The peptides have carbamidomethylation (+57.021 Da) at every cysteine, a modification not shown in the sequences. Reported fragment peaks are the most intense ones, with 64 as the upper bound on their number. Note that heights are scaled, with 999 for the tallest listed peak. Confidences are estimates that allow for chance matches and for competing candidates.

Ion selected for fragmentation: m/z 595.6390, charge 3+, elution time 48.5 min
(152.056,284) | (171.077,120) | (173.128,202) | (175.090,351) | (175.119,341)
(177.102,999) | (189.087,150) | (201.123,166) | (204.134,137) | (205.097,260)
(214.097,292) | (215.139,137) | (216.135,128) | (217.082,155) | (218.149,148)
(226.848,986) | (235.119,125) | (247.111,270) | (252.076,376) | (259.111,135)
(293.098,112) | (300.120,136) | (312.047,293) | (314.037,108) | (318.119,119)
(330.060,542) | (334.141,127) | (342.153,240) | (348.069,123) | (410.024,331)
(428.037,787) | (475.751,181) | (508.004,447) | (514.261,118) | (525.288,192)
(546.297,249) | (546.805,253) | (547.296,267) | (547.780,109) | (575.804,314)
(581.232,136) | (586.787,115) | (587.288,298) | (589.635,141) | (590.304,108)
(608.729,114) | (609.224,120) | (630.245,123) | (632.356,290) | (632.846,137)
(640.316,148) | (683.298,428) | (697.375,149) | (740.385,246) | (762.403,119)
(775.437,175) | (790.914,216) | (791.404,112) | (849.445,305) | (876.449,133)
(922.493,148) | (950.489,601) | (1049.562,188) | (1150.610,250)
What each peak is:
177.10  a2+
201.12  y2-NH3+
205.10  b2+
218.15  y2+
475.75  y10++
525.29  y11++
575.80  y12++
589.64  precursor-H2O+++
632.36  y13++
740.39  y15++
762.40  y8+
790.91  y16++
849.45  y9+
950.49  y10+
1049.56  y11+
1150.61  y12+
Candidate: GFTSEITVTSNGKSASAK - 99%
Elemental formula: C75H125N21O29 | Cleavages seen: 9 of 17 | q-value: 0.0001 | Protein match: Phosphocarrier protein HPr (ptsH, P0AA06) | Precursor neutral mass: 1783.895 Da | Residues the ladder does not order: G1-F2, S4-E5, N11-S16, A17-K18

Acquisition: The sample was sourced from Escherichia coli. Sample details: material: cells. The protein sample was treated with trypsin for digestion. Fragmentation method: HCD.